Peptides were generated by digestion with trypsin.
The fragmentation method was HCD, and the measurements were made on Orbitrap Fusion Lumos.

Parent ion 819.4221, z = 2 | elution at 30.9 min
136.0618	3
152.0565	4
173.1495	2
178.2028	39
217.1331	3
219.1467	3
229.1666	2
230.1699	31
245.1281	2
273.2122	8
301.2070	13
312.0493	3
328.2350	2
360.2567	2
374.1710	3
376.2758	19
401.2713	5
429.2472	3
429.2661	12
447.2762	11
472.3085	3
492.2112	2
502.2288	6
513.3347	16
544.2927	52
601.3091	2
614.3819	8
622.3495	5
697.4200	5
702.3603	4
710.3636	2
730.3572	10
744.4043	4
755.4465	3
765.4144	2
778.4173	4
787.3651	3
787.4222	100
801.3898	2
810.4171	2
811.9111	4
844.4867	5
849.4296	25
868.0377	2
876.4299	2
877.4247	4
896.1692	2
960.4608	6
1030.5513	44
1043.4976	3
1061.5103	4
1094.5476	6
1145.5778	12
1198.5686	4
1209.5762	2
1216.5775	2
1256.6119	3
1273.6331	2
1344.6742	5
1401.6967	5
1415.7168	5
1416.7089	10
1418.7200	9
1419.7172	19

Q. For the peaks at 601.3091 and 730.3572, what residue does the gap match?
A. The step is 129.0481; glutamate (E) has residue mass 129.0426 and matches it.

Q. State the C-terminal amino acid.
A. K (lysine).

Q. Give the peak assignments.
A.
mz,ion
230.1699,tag ion
273.2122,a1
301.2070,b1
376.2758,y1
401.2713,a2
429.2661,b2
513.3347,y2
544.2927,b3
601.3091,b4
614.3819,y3
697.4200,y4-CH4SO
702.3603,a5
730.3572,b5
787.4222,precursor-CH4SO 2+
810.4171,precursor-H2O 2+
844.4867,y5-CH4SO
849.4296,a6
877.4247,b6
960.4608,b7-CH4SO
1030.5513,y7-CH4SO
1061.5103,b8-CH4SO
1094.5476,y7
1145.5778,y8-CH4SO
1198.5686,b9-CH4SO
1209.5762,y8
1273.6331,y9-CH4SO

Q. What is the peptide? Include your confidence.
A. [+229.1629]-AQN[+0.9840]GEFM[+15.9949]THK[+229.1629]
Conf.: 99%

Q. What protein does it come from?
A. Caldesmon 1 (Cald1, E9QA15), residues 470 to 479.

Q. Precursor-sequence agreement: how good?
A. m/z calculated: 819.4215. Resulting error: +0.7 ppm.